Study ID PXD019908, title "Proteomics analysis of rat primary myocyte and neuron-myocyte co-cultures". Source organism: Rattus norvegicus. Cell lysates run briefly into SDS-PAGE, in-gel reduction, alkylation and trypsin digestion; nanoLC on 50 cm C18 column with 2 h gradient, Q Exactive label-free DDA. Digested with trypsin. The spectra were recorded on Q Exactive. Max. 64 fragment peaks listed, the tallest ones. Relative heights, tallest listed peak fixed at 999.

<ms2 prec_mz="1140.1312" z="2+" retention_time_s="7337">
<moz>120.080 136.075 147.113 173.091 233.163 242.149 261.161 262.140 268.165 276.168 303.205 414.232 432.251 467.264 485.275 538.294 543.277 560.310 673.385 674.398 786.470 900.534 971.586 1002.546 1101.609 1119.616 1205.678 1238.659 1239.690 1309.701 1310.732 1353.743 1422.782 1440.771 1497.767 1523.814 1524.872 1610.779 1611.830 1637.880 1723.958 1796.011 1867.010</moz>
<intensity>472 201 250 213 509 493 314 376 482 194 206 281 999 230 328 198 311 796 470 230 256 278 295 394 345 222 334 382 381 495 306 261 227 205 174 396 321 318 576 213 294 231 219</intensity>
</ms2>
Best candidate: ATLQAASLTLAHVSELLQGIDK, 0.99
Modified residues: none | Calculated monoisotopic mass: 2278.2533 Da | Share of listed intensity explained: 56% | Protein match: Laminin subunit alpha-5 (Lama5, F1MAN8) | Observed mass: 2278.248 Da
Peak assignments: {"147.113": "y1+ +K", "262.140": "y2+ +D", "432.251": "y4+ +GI", "560.310": "y5+ +Q", "673.385": "y6+ +L", "786.470": "y7+ +L", "1002.546": "y9+ +SE", "1101.609": "y10+ +V", "1238.659": "y11+ +H", "1309.701": "y12+ +A", "1422.782": "y13+ +L", "1523.814": "y14+ +T", "1723.958": "y16+ +SL", "173.091": "b2+ +AT", "414.232": "b4+ +LQ", "485.275": "b5+ +A", "543.277": "y5-NH3+", "268.165": "b3-H2O+", "467.264": "b5-H2O+", "538.294": "b6-H2O+", "242.149": "LQ internal"}